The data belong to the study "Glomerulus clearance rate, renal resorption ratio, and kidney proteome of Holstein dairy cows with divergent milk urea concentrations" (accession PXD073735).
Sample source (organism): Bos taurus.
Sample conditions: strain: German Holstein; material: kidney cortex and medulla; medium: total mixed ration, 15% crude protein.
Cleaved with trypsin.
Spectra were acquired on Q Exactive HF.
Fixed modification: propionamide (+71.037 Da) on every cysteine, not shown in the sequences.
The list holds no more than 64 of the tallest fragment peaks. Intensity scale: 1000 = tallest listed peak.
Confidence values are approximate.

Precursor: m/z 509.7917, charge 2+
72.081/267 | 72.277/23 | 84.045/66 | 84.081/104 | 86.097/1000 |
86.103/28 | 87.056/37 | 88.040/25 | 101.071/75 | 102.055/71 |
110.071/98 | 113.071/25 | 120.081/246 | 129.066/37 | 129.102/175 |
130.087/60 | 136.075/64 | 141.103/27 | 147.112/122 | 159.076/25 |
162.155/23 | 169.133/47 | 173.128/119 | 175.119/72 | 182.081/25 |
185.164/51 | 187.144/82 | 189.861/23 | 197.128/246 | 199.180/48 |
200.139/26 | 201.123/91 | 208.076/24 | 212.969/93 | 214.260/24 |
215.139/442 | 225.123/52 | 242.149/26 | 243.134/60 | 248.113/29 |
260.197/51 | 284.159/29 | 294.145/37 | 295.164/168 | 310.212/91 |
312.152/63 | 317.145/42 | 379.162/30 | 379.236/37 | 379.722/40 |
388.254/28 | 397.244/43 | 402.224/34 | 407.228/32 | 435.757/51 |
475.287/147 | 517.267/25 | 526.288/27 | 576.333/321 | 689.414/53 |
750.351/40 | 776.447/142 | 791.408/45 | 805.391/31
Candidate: ELSLTSQLK [firm, 99%]
Calculated mass: 1017.5706 Da
Mass error: -1.7 ppm
Explained intensity: 58%
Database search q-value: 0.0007
Protein's organism: Bos taurus
Precursor neutral mass: 1017.569 Da
Assigned peaks:
72.081/267 <unassigned> | 72.277/23 <unassigned> | 84.045/66 <immonium E-18> | 84.081/104 <immonium K-17> | 86.097/1000 <immonium L/I> |
86.103/28 <unassigned> | 87.056/37 <unassigned> | 88.040/25 <unassigned> | 101.071/75 <immonium Q> | 102.055/71 <a1> |
110.071/98 <unassigned> | 113.071/25 <unassigned> | 120.081/246 <unassigned> | 129.066/37 <unassigned> | 129.102/175 <y1-18> |
130.087/60 <y1-17> | 136.075/64 <unassigned> | 141.103/27 <unassigned> | 147.112/122 <y1> | 159.076/25 <unassigned> |
162.155/23 <unassigned> | 169.133/47 <unassigned> | 173.128/119 <internal-LS-28> | 175.119/72 <unassigned> | 182.081/25 <unassigned> |
185.164/51 <unassigned> | 187.144/82 <unassigned> | 189.861/23 <unassigned> | 197.128/246 <unassigned> | 199.180/48 <unassigned> |
200.139/26 <unassigned> | 201.123/91 <internal-LS> | 208.076/24 <unassigned> | 212.969/93 <unassigned> | 214.260/24 <unassigned> |
215.139/442 <a2> | 225.123/52 <b2-18> | 242.149/26 <internal-QL> | 243.134/60 <b2> | 248.113/29 <unassigned> |
260.197/51 <y2> | 284.159/29 <unassigned> | 294.145/37 <unassigned> | 295.164/168 <unassigned> | 310.212/91 <unassigned> |
312.152/63 <b3-18> | 317.145/42 <internal-TSQ> | 379.162/30 <unassigned> | 379.236/37 <unassigned> | 379.722/40 <y7-18^2> |
388.254/28 <y3> | 397.244/43 <unassigned> | 402.224/34 <unassigned> | 407.228/32 <unassigned> | 435.757/51 <unassigned> |
475.287/147 <y4> | 517.267/25 <unassigned> | 526.288/27 <b5-18> | 576.333/321 <y5> | 689.414/53 <y6> |
750.351/40 <unassigned> | 776.447/142 <y7> | 791.408/45 <unassigned> | 805.391/31 <unassigned>